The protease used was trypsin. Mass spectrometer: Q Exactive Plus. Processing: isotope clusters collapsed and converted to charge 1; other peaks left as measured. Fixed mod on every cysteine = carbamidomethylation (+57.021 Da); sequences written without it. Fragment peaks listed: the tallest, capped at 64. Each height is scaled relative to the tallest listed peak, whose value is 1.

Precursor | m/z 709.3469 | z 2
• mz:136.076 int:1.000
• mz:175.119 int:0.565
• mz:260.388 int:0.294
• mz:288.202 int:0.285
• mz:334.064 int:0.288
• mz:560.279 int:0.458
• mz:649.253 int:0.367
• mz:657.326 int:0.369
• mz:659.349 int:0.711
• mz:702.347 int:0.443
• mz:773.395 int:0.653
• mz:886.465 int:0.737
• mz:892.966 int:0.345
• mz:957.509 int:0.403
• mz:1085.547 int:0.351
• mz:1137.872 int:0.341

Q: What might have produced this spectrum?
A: {"NAM(ox)QAIAGQNDLR": 0.99}

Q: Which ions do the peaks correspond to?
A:
y1	175.12
y2	288.20
y6	702.35
y7	773.40
y8	886.47
y9	957.51